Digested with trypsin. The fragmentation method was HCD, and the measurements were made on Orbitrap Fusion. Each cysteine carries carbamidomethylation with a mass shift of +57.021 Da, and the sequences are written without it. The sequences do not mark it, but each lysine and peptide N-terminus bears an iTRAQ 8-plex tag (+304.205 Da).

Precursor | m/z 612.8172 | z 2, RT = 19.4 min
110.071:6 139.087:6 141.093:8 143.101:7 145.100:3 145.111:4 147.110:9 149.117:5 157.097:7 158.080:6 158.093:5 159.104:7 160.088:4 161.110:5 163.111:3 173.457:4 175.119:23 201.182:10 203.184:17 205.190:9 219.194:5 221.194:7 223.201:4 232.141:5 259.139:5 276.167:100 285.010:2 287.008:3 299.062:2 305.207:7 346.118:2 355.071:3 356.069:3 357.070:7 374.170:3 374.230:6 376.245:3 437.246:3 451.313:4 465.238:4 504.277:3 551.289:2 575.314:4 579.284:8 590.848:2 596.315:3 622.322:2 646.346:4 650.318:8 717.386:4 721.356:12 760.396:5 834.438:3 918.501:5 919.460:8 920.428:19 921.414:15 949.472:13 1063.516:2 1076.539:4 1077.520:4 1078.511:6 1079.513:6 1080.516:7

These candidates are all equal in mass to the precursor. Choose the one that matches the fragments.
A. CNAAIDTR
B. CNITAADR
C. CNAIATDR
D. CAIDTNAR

Answer: A
Tally of matched b and y ions: 12 for A, 5 for B, 8 for C and 3 for D.

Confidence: 99%
Labelled peaks:
* 158.09 = y1-17
* 175.12 = y1
* 259.14 = y2-17
* 276.17 = y2
* 374.17 = y3-17
* 437.25 = a1
* 465.24 = b1
* 504.28 = y4
* 551.29 = a2
* 575.31 = y5
* 579.28 = b2
* 622.32 = a3
* 646.35 = y6
* 650.32 = b3
* 721.36 = b4
* 760.40 = y7
* 834.44 = b5
* 949.47 = b6